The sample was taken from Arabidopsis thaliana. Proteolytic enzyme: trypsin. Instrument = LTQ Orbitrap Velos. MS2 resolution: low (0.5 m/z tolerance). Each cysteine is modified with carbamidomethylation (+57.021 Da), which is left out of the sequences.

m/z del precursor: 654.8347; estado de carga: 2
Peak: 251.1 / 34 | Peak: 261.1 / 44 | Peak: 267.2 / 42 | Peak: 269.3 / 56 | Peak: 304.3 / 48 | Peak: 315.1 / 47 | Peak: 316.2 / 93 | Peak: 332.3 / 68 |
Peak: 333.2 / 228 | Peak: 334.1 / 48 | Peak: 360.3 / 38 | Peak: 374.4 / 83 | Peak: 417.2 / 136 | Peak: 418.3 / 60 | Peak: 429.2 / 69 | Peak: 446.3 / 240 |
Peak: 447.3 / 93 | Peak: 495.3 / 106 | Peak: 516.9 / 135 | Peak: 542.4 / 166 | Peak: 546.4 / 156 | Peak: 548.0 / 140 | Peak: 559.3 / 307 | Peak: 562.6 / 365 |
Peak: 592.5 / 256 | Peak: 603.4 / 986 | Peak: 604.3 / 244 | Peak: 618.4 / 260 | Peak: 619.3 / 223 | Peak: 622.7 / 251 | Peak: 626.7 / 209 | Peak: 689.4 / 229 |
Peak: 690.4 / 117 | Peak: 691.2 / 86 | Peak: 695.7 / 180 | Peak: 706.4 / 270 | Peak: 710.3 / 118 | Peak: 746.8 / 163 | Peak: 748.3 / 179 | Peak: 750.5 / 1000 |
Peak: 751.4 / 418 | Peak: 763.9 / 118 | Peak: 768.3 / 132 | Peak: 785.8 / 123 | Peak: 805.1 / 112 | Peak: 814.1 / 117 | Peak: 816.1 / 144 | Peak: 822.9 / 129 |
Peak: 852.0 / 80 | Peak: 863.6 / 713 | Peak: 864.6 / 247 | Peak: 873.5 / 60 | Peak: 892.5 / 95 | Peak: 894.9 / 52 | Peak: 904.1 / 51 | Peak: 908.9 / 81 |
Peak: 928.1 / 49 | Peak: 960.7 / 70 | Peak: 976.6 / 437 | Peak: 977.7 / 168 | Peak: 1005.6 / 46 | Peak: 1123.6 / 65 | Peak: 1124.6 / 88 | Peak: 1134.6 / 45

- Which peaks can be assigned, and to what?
  y2 +ER: 304.3
y3 +I: 417.2
y4 +E: 546.4
y5 +G: 603.4
y6 +F: 750.5
y7 +L: 863.6
y8 +I: 976.6
y9 +M[+15.9949]: 1123.6
y9²⁺: 562.6
b3 +NAM[+15.9949]: 333.2
b4 +I: 446.3
b5 +L: 559.3
b6 +F: 706.4
b8 +GE: 892.5
b9 +I: 1005.6
b10 +E: 1134.6
b3-H2O: 315.1
b3-NH3: 316.2
b4-NH3: 429.2
b5-NH3: 542.4
b6-NH3: 689.4
b4 iso1: 447.3
y5 iso1: 604.3
b6-NH3 iso1: 690.4
y6 iso1: 751.4
y7 iso1: 864.6
y8 iso1: 977.7

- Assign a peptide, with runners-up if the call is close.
  NAM[+15.9949]ILFGEIER (firm, 99%)

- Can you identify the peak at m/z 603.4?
  Identity of m/z 603.4: y5 - the last 5 residues (GEIER), charge 1+.

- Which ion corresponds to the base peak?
  Identity of m/z 750.5: y6 - the last 6 residues (FGEIER), charge 1+.